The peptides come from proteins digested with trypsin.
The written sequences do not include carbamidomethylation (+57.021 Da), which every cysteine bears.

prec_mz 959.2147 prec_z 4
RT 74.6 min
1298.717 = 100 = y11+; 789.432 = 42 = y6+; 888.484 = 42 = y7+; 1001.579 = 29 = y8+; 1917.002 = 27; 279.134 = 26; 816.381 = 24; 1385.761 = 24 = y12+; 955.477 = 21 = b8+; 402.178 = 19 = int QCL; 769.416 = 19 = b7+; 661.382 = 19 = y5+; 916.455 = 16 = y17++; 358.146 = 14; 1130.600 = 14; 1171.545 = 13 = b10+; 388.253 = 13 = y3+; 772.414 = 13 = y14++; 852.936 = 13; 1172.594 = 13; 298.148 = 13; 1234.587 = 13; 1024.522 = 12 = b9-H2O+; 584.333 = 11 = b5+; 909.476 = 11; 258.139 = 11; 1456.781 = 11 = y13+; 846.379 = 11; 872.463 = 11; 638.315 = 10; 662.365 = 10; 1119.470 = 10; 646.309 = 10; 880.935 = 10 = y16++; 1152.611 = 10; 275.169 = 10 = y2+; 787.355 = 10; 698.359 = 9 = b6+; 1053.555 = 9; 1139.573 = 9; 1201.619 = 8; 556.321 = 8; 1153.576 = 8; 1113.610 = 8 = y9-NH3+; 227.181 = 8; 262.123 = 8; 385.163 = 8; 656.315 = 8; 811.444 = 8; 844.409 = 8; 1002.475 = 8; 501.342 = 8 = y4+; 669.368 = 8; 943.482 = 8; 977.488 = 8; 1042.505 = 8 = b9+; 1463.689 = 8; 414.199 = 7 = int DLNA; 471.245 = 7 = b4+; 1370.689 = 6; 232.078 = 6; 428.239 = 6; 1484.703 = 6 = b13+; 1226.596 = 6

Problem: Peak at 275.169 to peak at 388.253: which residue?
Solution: Observed 113.084, residue mass 113.084, matched to leucine or isoleucine (L/I).

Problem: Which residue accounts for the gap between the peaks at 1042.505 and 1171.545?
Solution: Delta = 129.040; match: glutamate (E) (residue mass 129.043).

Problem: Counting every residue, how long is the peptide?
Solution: Its length is 35 residues.

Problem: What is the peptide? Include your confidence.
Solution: ILEDLNAWSEAQNFANSVACGSASPAELVQCLLQK, 99%